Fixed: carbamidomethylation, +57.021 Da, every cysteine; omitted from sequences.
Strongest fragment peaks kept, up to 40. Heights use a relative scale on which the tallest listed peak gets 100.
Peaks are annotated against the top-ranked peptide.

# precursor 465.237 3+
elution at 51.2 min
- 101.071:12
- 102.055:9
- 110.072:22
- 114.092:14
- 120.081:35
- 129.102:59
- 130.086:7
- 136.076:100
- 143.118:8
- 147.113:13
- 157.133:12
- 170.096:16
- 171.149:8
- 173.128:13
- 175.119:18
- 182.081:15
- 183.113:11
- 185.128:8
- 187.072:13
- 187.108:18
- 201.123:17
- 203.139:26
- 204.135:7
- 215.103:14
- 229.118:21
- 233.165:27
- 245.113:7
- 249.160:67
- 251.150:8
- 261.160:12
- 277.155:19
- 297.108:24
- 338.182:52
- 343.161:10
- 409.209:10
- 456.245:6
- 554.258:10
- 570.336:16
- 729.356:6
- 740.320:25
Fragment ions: [(175.119, "y1 +R"), (338.182, "y2 +Y"), (554.258, "y4 +TD"), (740.320, "y6 +GE"), (456.245, "b5"), (101.071, "a2"), (102.055, "imm(E)"), (136.076, "imm(Y)")]
Top hit: GAIDVVVGETDYR (confidence 0.90)
Modified residues: none
Calculated monoisotopic mass: 1392.6885 Da
Matched intensity: 29%
Backbone bonds with an ion: 5 of 12
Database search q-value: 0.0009
Precursor neutral mass: 1392.689 Da

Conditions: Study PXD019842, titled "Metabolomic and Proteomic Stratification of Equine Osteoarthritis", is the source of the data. The sample comes from Equus caballus. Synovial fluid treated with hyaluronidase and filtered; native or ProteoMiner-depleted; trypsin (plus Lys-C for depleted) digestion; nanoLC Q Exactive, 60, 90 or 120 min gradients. Conditions of this sample: material: synovial fluid; extract: ProteoMiner depleted. Digestion of the proteins employed trypsin. MS used: Q Exactive.